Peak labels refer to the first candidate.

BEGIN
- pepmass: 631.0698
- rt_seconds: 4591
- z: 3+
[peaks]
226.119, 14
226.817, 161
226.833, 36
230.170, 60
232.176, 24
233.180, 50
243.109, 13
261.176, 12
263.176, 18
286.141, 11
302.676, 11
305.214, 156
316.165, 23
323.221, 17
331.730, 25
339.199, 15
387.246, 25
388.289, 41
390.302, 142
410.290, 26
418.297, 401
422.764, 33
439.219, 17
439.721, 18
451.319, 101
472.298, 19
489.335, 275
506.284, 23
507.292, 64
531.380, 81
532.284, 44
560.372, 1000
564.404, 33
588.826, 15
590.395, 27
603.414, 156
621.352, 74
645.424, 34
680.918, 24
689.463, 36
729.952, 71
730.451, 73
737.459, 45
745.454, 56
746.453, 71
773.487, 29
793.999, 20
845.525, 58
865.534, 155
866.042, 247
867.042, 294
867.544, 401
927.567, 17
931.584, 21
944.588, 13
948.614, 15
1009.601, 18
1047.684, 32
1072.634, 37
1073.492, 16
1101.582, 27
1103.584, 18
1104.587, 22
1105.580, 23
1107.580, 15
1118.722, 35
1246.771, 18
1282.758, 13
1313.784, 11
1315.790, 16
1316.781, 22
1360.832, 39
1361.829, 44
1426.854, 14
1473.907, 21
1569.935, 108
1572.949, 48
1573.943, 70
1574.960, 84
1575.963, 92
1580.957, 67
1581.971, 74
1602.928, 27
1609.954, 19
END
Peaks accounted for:
- 451.319: y(1)
- 410.290: y(4)^2+
- 948.614: y(5)
- 1047.684: y(6)
- 1118.722: y(7)
- 1246.771: y(8)
- 1360.832: y(9)
- 680.918: y(9)^2+
- 1473.907: y(10)
- 737.459: y(10)^2+
- 418.297: b(1)
- 531.380: b(2)
- 645.424: b(3)
- 773.487: b(4)
- 1072.634: b(7)
- 590.395: y(2)-NH3
- 689.463: y(3)-NH3
- 931.584: y(5)-NH3
- 390.302: a(1)
- 305.214: intact tag
- 1361.829: y(9) isotope
ID: (+304.21)-LINQAVEIVRK(+304.21)
Match confidence: firm
Elemental formula: C73[13C]14H153N19[15N]4O22; Monoisotopic mass: 1890.1912 Da; Cleavages seen: 8 of 10

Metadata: Enzymatic digestion was performed using trypsin. Data acquired on Orbitrap Fusion Lumos.